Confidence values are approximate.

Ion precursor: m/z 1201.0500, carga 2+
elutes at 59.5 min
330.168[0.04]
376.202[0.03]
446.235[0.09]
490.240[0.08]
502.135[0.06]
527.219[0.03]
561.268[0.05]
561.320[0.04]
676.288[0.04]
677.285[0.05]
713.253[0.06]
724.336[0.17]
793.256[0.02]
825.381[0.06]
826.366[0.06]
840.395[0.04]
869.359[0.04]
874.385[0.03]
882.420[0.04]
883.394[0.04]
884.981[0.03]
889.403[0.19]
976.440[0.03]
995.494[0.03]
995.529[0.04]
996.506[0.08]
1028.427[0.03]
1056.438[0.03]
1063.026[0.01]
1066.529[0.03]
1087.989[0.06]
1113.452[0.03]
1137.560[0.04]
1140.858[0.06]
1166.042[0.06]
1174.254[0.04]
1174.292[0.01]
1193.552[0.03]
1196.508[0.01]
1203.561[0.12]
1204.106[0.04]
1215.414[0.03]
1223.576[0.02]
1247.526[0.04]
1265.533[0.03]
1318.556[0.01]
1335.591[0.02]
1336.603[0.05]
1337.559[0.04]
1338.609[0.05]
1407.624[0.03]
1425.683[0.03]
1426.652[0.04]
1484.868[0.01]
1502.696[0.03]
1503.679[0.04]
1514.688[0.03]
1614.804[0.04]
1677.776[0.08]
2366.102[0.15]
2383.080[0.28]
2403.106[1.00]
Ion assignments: 490.240 (y4+) | 724.336 (y6+ +YA) | 825.381 (y7+ +T) | 882.420 (y8+ +G) | 995.494 (y9+ +L) | 1066.529 (y10+ +A) | 1137.560 (y11+ +A) | 1425.683 (y14+ +SSN) | 446.235 (b4+) | 561.268 (b5+ +D) | 676.288 (b6+ +D) | 889.403 (b8+ +NV) | 976.440 (b9+ +S) | 1335.591 (b13+) | 1677.776 (b17+) | 1247.526 (b12-NH3+) | 1318.556 (b13-NH3+) | 1502.696 (b15-NH3+)
Best hit: NIFADDNVSSSNAALGTYASNNR, near certain
Monoisotopic mass: 2400.0942 Da | Share of listed intensity explained: 26% | Backbone bonds with an ion: 12 of 22 | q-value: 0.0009 | Species: Flavobacterium johnsoniae | Specificity: one end was not made by the enzyme | Residues whose order the peaks leave open: N1-A4, N7-V8, S10-N12, Y18-A19, S20-R23

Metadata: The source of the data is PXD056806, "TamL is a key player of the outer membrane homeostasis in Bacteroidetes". The sample derives from Flavobacterium johnsoniae. Experimental condition: medium: CYE medium. enzyme=trypsin. MS/MS acquired on timsTOF Pro.